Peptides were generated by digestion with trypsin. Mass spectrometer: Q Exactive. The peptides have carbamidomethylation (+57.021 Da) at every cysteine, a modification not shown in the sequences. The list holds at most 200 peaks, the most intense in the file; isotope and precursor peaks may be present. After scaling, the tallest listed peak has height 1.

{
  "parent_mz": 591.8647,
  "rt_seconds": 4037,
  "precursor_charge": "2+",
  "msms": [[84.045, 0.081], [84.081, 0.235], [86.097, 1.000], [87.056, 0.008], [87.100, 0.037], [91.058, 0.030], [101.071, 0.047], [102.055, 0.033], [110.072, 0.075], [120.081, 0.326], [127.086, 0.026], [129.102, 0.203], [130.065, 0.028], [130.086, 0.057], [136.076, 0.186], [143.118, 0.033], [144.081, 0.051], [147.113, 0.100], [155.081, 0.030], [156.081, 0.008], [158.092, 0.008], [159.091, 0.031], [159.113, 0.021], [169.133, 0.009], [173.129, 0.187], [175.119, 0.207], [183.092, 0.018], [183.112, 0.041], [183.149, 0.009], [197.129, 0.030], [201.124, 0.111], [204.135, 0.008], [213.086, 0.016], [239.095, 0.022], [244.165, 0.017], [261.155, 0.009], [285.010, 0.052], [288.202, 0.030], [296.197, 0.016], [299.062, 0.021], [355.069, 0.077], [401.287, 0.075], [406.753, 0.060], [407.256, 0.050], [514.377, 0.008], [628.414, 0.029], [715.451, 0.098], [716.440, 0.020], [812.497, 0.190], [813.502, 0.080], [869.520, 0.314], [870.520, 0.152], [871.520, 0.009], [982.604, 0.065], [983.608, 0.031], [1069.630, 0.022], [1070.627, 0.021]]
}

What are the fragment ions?
Imm-L/I 86.097
y(8) 869.520
y(1) 175.119
y(7) 812.497
a(2) 173.129
y(8) M+1 870.520
b(2) 201.124
y(6) 715.451
y(7) M+1 813.502
y(3) 401.287
y(9) 982.604
y(7)++ 406.753
y(7)++ M+1 407.256
b(2)-H2O 183.112
Imm-L/I M+1 87.100
y(9) M+1 983.608
int GP 155.081
y(2) 288.202
y(5) 628.414
int GP-CO 127.086
y(10) 1069.630
y(10) M+1 1070.627
b(3)-H2O 296.197
y(8) M+2 871.520
Imm-N 87.056
y(4) 514.377
y(1)-NH3 158.092

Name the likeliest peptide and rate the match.
LSLGPSNIILR
Certainty: very strong